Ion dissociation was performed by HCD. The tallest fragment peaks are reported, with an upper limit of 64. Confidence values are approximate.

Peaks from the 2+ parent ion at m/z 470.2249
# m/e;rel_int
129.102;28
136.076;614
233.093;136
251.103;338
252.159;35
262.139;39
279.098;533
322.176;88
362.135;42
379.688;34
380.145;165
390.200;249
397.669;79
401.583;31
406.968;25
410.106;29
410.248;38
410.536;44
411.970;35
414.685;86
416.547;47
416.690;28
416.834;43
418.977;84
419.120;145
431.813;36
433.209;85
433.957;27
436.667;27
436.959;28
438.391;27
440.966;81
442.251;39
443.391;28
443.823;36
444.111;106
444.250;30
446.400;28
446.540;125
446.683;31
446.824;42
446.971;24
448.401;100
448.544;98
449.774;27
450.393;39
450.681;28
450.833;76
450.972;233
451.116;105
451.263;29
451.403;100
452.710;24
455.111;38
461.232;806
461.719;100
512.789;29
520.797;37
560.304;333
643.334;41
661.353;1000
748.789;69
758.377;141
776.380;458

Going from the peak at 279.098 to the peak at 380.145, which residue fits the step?
gap=101.047; residue=threonine (T); residue mass=101.048

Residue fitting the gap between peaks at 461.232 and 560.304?
The match is valine (V): gap 99.072, residue mass 99.068.

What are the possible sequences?
YDTVAGADK
Assignment confidence: 99%
Also possible: none

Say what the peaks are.
129.102 → y(1)-H2O
136.076 → Imm-Y
251.103 → a(2)
262.139 → y(2)
279.098 → b(2)
322.176 → y(7)-H2O++
362.135 → b(3)-H2O
379.688 → y(8)-H2O++
380.145 → b(3)
390.200 → y(4)
461.232 → y(5)
560.304 → y(6)
661.353 → y(7)
776.380 → y(8)

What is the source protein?
Splicing factor 3B subunit 3 (SF3B3, Q15393), residues 1041 to 1049.

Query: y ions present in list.
y2, y4, y5, y6, y7 and y8.

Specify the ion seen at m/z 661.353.
The peak at m/z 661.353 is the ion y(7), which here means the last 7 residues (TVAGADK), charge 1+.